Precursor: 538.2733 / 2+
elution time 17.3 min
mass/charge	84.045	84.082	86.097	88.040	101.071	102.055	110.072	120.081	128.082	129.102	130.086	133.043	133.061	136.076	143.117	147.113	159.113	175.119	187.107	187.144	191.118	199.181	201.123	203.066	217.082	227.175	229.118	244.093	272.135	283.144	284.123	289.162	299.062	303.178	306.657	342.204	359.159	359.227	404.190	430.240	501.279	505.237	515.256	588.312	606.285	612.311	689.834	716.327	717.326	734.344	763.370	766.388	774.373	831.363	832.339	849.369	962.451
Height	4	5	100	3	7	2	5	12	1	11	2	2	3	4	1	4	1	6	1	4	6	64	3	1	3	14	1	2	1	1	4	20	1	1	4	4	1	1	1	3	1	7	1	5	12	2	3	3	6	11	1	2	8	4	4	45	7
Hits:
1. IIDQTTDNR [99%]
Formula: C43H74N14O18
Mass error: +1.4 ppm
Intensity explained: 75%
Bond coverage: 8 of 8
Organism: Giardia intestinalis
Neutral mass: 1074.532 Da
Ion assignments:
84.045 → imm Q-NH3
86.097 → imm L/I
88.040 → imm D
101.071 → imm Q
175.119 → y(1)+
199.181 → a(2)+
201.123 → int. ID-CO
217.082 → int. TD
227.175 → b(2)+
229.118 → int. ID
244.093 → int. DQ
272.135 → y(2)-NH3+
289.162 → y(2)+
342.204 → b(3)+
359.159 → y(6)-NH3++
404.190 → y(3)+
505.237 → y(4)+
606.285 → y(5)+
716.327 → y(6)-H2O+
734.344 → y(6)+
831.363 → y(7)-H2O+
832.339 → y(7)-NH3+
849.369 → y(7)+
962.451 → y(8)+

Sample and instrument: Material from Giardia lamblia ATCC 50803 was analysed. Sample details: material: trophozoite cells; medium: TYI-S-33; strain: WB-C6; genotype: parental, metronidazole sensitive. The sample was digested using trypsin. The peptide ions were fragmented by HCD; the mass spectrometer was Q Exactive Plus.